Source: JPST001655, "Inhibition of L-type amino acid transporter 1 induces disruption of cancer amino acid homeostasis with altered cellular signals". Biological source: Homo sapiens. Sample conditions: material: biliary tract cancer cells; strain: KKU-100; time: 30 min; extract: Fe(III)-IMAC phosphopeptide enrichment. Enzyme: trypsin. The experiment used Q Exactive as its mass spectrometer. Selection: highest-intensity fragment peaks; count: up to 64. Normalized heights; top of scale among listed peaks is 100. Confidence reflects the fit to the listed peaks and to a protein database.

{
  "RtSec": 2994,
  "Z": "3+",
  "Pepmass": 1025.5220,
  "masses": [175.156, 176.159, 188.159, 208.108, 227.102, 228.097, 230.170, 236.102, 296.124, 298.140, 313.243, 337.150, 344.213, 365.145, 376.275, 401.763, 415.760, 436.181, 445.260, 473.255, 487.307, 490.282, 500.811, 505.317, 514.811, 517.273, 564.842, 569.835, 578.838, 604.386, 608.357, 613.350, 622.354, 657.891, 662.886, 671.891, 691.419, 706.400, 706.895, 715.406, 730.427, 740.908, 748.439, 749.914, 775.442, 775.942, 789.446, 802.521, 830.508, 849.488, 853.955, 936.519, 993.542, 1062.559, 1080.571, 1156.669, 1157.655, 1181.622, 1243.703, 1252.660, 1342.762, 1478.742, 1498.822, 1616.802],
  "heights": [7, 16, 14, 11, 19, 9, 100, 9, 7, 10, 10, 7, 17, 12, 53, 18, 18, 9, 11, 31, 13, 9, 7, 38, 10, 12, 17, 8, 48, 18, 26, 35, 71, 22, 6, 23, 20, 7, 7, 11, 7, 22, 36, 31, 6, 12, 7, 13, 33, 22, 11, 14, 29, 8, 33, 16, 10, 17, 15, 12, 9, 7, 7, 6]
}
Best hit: [TMT6plex]-NEK[TMT6plex]PTQSVSS[Phospho]PEATSGSTGSVEK[TMT6plex] 80%; or [TMT6plex]-NEK[TMT6plex]PTQSVS[Phospho]SPEATSGSTGSVEK[TMT6plex] 15%
The doubt is over which residue is modified.
From protein: Histone-lysine N-methyltransferase NSD3 (NSD3, Q9BZ95) | Species: Homo sapiens | Neutral mass: 3073.544 Da
Annotated peaks (best match): {"tag ion": 230.170, "b7++": 622.354, "y1+": 376.275, "b6++": 578.838, "y2+": 505.317, "y5+": 748.439, "b7-H2O++": 613.350, "y9+": 1080.571, "b3+": 830.508, "b2+": 473.255, "b10-H3PO4++": 749.914, "y8+": 993.542, "b8++": 671.891, "y6+": 849.488, "y4+": 691.419, "internal PE": 227.102, "y3+": 604.386, "b3++": 415.760, "b1+": 344.213, "y10+": 1181.622, "b6+": 1156.669, "b7+": 1243.703, "y7+": 936.519, "y2-H2O+": 487.307, "a3+": 802.521, "y11+": 1252.660, "b9++": 715.406, "a2+": 445.260, "internal PEA": 298.140, "b5++": 514.811, "b8+": 1342.762, "b6-H2O++": 569.835, "y9-H2O+": 1062.559, "y5-H2O+": 730.427, "b10-H3PO4+": 1498.822, "b9-NH3++": 706.895, "y13+": 1478.742, "b9-H2O++": 706.400, "b8-H2O++": 662.886}